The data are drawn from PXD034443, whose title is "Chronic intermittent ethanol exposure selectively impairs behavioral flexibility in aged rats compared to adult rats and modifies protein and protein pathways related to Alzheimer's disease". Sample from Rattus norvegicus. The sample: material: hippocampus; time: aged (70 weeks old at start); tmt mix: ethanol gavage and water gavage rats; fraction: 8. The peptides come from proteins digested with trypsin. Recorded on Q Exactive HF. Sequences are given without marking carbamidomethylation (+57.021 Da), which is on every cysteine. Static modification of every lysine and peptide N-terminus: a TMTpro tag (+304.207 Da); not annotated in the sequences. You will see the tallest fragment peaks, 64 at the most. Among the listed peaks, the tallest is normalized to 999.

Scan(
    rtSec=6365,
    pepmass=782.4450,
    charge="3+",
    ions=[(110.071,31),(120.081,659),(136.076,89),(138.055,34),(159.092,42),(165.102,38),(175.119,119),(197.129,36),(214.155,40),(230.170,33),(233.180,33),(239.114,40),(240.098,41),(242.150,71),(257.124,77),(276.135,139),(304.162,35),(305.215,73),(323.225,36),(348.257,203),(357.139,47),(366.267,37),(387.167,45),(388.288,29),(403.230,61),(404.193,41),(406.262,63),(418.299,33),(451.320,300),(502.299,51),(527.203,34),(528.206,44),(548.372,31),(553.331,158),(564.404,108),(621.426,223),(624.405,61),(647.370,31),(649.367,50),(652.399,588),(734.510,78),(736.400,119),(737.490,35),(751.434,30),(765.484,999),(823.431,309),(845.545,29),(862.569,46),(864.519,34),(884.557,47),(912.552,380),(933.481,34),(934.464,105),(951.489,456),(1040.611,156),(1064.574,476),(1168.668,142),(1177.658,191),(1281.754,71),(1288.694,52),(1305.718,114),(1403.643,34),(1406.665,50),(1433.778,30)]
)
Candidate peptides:
  TFVLFQQLIQSSFVVER, 0.99
Chemical formula: C104[13C]7H174N24[15N]2O29; Calculated mass: 2344.3116 Da; Precursor error: +0.7 ppm; Intensity explained: 76%; Cleavages seen: 16 of 16; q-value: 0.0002; Source protein: Signal transducer and activator of transcription (Stat1, F1M9D6); Order taken from the database: none
What each peak is: 120.08 = imm F; 175.12 = y1; 214.16 = internal QL-CO; 242.15 = internal QL; 257.12 = internal QQ; 276.14 = internal FQ; 304.16 = y2; 305.22 = cleaved tag; 403.23 = y3; 404.19 = internal FQQ; 406.26 = b1; 502.30 = y4; 553.33 = b2; 624.41 = a3; 649.37 = y5; 652.40 = b3; 736.40 = y6; 737.49 = a4; 765.48 = b4; 823.43 = y7; 884.56 = a5; 912.55 = b5; 933.48 = y8-H2O; 934.46 = y8-NH3; 951.49 = y8; 1040.61 = b6; 1064.57 = y9; 1168.67 = b7; 1177.66 = y10; 1281.75 = b8; 1288.69 = y11-NH3; 1305.72 = y11; 1433.78 = y12